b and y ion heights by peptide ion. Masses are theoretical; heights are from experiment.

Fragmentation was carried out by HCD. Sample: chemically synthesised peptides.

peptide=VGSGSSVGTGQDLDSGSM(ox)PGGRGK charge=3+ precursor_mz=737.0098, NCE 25
157.10   15 [b2], 204.13   1 [y2],
244.13   9 [b3], 286.17   5 [y6++],
301.15   4 [b4], 359.69   1 [y7++],
360.24   1 [y3], 388.18   5 [b5],
403.20   1 [y8++], 417.26   1 [y4],
431.71   2 [y9++], 474.28   1 [y5],
475.23   13 [y10++], 532.74   2 [y11++],
571.33   15 [y6], 574.28   7 [b7],
589.29   4 [y12++], 631.30   3 [b8],
646.80   2 [y13++], 710.83   3 [y14++],
718.37   1 [y7], 739.34   21 [y15++],
789.86   14 [y16++], 805.40   1 [y8],
818.37   100 [y17++], 862.42   2 [y9],
867.91   27 [y18++], 911.42   31 [y19++],
917.43   1 [b11], 949.45   5 [y10],
954.94   13 [y20++], 983.45   14 [y21++],
1026.97   16 [y22++], 1032.46   2 [b12],
1055.48   20 [y23++], 1064.48   2 [y11],
1145.54   1 [b13], 1177.56   1 [y12],
1260.57   1 [b14], 1292.59   1 [y13]

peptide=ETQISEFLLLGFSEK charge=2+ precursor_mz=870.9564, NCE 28
147.11   17 [y1], 231.10   12 [b2],
359.16   39 [b3], 363.19   34 [y3],
472.24   17 [b4], 510.26   15 [y4],
567.28   64 [y5], 680.36   35 [y6],
793.45   52 [y7], 906.53   27 [y8],
948.47   27 [b8], 1053.60   36 [y9],
1061.55   27 [b9], 1182.64   29 [y10],
1269.67   100 [y11]

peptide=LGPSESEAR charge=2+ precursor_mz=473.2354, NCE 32
171.11   7 [b2], 175.12   3 [y1],
231.62   1 [y4++], 246.16   12 [y2],
268.17   1 [b3], 339.66   1 [y6++],
355.20   1 [b4], 375.20   3 [y3],
388.18   100 [y7++], 416.69   14 [y8++],
462.23   22 [y4], 591.27   24 [y5],
678.31   59 [y6], 775.36   19 [y7],
832.38   33 [y8]

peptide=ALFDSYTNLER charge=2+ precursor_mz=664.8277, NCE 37
175.12   43 [y1], 185.13   47 [b2],
304.16   11 [y2], 332.20   6 [b3],
417.25   12 [y3], 447.22   2 [b4],
531.29   21 [y4], 534.26   1 [b5],
632.34   61 [y5], 795.40   38 [y6],
882.43   100 [y7], 997.46   78 [y8],
1144.53   53 [y9], 1257.61   1 [y10]

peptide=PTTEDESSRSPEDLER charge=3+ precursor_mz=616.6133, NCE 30
175.12   7 [y1], 199.11   21 [b2],
300.16   2 [b3], 379.69   1 [y6++],
417.25   12 [y3], 429.20   3 [b4],
502.22   2 [b9++], 532.27   2 [y4],
544.22   3 [b5], 544.77   2 [y9++],
545.74   2 [b10++], 588.29   11 [y10++],
652.81   18 [y11++], 710.32   21 [y12++],
716.30   5 [b13++], 758.37   3 [y6],
772.84   1 [b14++], 774.84   22 [y13++],
825.37   100 [y14++], 837.36   1 [b15++],
845.40   3 [y7], 875.89   84 [y15++]

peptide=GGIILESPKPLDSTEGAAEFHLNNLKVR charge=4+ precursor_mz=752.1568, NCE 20
175.12   1 [y1], 228.13   30 [b3],
341.22   38 [b4], 454.30   23 [b5],
471.27   2 [y12+++], 496.79   1 [b10++],
497.30   2 [y8++], 533.29   4 [y14+++],
566.97   6 [y15+++], 570.84   5 [y9++],
583.34   13 [b6], 595.98   4 [y16+++],
610.85   4 [b12++], 634.32   3 [y17+++],
635.36   4 [y10++], 654.36   4 [b13++],
670.38   8 [b7], 670.88   15 [y11++],
704.37   6 [y19+++], 704.89   4 [b14++],
706.39   10 [y12++], 734.90   81 [y13++],
747.07   6 [y20+++], 769.41   3 [b15++],
779.42   23 [y21+++], 797.92   5 [b16++],
799.43   44 [y14++], 808.43   38 [y22+++],
833.44   4 [b17++], 849.95   14 [y15++],
851.44   75 [y23+++], 868.96   1 [b18++],
889.14   100 [y24+++], 893.47   8 [y16++],
895.52   2 [b9], 926.83   36 [y25+++],
933.48   2 [b19++], 950.98   7 [y17++],
1056.05   6 [y19++], 1105.66   2 [b11],
1220.69   6 [b12], 1307.72   3 [b13],
1408.77   1 [b14]